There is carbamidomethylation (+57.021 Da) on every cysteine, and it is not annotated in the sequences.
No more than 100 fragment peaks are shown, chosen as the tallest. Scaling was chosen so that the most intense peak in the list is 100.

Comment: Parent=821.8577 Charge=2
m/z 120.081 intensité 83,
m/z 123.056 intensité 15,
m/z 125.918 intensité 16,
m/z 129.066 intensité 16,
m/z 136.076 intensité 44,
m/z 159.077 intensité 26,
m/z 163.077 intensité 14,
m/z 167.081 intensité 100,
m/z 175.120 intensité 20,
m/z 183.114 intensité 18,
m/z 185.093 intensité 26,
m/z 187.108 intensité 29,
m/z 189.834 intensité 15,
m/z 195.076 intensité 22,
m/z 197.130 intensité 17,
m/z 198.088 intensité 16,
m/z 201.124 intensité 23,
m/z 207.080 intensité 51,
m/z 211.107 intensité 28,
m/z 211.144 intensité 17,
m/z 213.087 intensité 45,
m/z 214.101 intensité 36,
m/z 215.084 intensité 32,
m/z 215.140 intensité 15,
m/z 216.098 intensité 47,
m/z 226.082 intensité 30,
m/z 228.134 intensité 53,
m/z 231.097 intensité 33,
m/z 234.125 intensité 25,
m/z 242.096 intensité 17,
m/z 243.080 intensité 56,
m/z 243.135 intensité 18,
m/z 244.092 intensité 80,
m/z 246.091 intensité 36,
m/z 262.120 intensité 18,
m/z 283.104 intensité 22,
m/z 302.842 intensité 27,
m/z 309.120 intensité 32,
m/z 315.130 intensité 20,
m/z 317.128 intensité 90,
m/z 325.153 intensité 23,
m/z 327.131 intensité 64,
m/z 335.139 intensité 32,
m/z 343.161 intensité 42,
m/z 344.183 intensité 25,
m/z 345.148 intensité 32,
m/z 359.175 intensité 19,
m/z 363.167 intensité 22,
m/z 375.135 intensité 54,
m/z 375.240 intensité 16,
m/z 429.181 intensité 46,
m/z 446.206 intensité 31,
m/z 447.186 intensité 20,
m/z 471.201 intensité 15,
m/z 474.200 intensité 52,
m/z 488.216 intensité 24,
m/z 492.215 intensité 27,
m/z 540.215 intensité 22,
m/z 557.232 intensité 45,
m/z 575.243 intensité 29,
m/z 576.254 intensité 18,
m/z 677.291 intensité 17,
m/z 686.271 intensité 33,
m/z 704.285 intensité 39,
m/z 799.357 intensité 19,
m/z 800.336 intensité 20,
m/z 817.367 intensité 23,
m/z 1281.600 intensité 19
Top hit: ETNFTELMNEVQMG
ID confidence: fairly confident
Formula: C68H107N17O26S2; Monoisotopic mass: 1641.7015 Da; Mass error: -0.4 ppm; Bonds covered: 5 of 13; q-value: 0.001; Species: Proteus mirabilis
Explained peaks:
* 317.128 = y3-18
* 120.081 = imm(F)
* 327.131 = b3-18
* 375.135 = int MNE
* 474.200 = b4-18
* 207.080 = y2
* 213.087 = b2-18
* 343.161 = int NEV
* 704.285 = b6-18
* 231.097 = b2
* 335.139 = y3
* 575.243 = b5-18
* 492.215 = b4
* 344.183 = int TEL
* 488.216 = int ELMN
* 817.367 = b7-18
* 325.153 = int NEV-18
* 363.167 = int TNF
* 359.175 = int LMN
* 677.291 = y6

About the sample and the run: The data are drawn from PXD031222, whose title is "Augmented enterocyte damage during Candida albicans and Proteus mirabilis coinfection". The study covers Candida albicans and Proteus mirabilis HI4320. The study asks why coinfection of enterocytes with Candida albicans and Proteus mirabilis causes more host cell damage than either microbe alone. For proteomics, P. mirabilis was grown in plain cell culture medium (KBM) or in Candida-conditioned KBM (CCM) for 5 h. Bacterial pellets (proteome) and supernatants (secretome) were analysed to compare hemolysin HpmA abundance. Conditions of this sample: strain: HI4320; medium: KBM cell culture medium; treatment: none (unconditioned medium); time: 5 h. Digestion of the proteins employed trypsin. These spectra were measured on Q Exactive HF.